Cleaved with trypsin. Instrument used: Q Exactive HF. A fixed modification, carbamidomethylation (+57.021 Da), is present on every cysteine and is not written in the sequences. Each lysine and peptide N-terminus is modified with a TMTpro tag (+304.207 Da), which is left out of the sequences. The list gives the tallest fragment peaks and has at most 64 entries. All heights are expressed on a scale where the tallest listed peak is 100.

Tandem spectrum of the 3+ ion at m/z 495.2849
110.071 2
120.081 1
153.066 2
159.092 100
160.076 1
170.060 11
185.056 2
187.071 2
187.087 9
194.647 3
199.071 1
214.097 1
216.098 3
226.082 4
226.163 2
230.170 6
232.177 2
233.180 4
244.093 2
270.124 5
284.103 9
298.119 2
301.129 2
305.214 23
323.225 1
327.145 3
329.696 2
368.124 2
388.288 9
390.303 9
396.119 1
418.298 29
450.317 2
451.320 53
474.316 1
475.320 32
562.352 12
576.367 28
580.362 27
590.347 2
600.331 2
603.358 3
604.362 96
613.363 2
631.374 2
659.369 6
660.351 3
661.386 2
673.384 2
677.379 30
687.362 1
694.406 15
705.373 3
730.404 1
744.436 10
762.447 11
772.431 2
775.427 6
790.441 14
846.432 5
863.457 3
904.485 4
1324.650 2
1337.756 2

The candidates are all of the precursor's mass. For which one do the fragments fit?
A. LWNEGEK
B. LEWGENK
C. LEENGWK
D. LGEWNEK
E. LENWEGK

Choice D, LGEWNEK.

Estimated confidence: confident
Explained peaks: y1 at 451.320 | y1^2 at 226.163 | y2 at 580.362 | y3 at 694.406 | b1 at 418.298 | b2 at 475.320 | b3 at 604.362 | b4 at 790.441 | b5 at 904.485 | y2-H2O at 562.352 | y3-NH3 at 677.379 | y4-NH3 at 863.457 | b4-H2O at 772.431 | a1 at 390.303 | a3 at 576.367 | a4 at 762.447 | internal GE at 187.071 | internal NE-CO at 216.098 | internal NE-H2O at 226.082 | internal NE at 244.093 | internal WN at 301.129 | W immonium at 159.092 | intact tag at 305.214